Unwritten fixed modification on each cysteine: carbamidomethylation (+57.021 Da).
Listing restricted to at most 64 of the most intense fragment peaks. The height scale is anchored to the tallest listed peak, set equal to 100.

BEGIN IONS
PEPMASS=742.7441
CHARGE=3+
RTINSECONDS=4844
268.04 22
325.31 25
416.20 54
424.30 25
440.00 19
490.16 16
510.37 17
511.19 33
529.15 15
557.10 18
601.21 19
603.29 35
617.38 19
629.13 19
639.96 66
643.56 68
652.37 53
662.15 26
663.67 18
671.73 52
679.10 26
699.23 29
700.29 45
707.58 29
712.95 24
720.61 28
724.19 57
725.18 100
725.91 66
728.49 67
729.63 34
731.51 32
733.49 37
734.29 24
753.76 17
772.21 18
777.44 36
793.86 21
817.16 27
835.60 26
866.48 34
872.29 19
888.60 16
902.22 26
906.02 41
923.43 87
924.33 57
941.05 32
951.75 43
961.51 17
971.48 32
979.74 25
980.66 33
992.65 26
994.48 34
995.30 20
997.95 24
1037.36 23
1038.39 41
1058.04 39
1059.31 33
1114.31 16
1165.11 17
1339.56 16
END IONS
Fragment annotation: 725.18 y15++; 923.43 y9+; 728.49 b15-H2O++; 924.33 y9+ 13C; 416.20 b4+; 652.37 b13++; 951.75 b19++; 906.02 y18++; 777.44 b7+; 866.48 y8+; 994.48 y10+; 511.19 y5+; 902.22 b18++; 424.30 y4+; 997.95 y20++; 1037.36 b21++ or y21-H2O++; 268.04 y2+; 793.86 b16++; 995.30 y10+ 13C
Peptide: K(+6)PALPYTPGSDVAGIIESVGDK(+6), probability 99%
Calculated mass: 2225.1982 Da | Explained intensity: 38% | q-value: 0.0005 | From protein: Quinone oxidoreductase (Cryz, P47199) | Protein positions: 62-83 | Neutral mass: 2225.210 Da | Residues whose order the peaks leave open: K1-P2, A3-L4, P5-T7, P8-V12, D21-K22

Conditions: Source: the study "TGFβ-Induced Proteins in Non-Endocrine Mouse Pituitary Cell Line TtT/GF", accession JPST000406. Species sampled: Mus musculus. Sample details: strain: TtT/GF; material: cultured cells; silac mix: vehicle (light) and SB431542 TGFβ receptor I inhibitor (heavy); fraction: fraction 5. Digestion: trypsin. Mass spectrometer: LTQ Orbitrap. Fragment tolerance: 0.5 m/z.